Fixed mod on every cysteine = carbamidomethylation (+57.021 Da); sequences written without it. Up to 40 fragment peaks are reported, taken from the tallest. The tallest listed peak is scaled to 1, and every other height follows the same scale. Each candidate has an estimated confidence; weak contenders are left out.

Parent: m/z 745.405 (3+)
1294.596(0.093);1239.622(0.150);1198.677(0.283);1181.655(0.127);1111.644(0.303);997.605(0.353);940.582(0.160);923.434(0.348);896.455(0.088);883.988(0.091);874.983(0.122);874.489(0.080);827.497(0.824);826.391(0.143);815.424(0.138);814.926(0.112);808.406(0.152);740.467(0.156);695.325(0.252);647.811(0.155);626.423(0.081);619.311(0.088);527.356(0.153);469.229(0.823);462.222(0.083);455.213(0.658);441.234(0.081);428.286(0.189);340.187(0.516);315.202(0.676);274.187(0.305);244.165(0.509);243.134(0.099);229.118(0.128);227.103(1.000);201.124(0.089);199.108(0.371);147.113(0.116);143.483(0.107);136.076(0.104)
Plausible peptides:
* (+26)-AEIEPEIDLSNGLSNVVIAPK - 0.85
Modified residues: an acetaldehyde adduct on the N-terminus; Cleavages seen: 18 of 20; Protein match: Chromosome condensation protein dpy-27 (dpy-27, P48996); Residues: 1362-1382; Taxon: Caenorhabditis elegans; Neutral mass: 2233.193 Da; Stretches of unproven order: A1-E2, P5-E6
Ion assignments: {"147.11": "y1", "199.11": "a2", "201.12": "int LS", "227.10": "b2", "229.12": "int ID", "243.13": "int EI", "244.17": "y2", "315.20": "y3", "340.19": "b3", "428.29": "y4", "441.23": "a4", "455.21": "int PEID", "469.23": "b4", "527.36": "y5", "626.42": "y6", "695.33": "b6", "740.47": "y7", "808.41": "b7", "827.50": "y8", "874.49": "y17-H2O^2", "874.98": "y17-H2O^2 13C", "923.43": "b8", "940.58": "y9", "997.61": "y10", "1111.64": "y11", "1181.66": "y12-NH3", "1198.68": "y12"}

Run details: Biological source: Caenorhabditis elegans. The study asks how the C. elegans dosage compensation condensin IDC is recruited to the X chromosomes and identifies SDC-3 as an adaptor binding the DPY-27 elbow. Purified recombinant condensin IDC subcomplexes and SDC-3 fragments were cross-linked with BS3 and analysed by cross-linking mass spectrometry to support cryo-EM structural modelling. Experimental condition: treatment: BS3 cross-linking; dose: 0.5 mM BS3; extract: in-gel trypsin digest of cross-linked bands. Protein cleavage by trypsin. The peptides were measured on Orbitrap Ascend.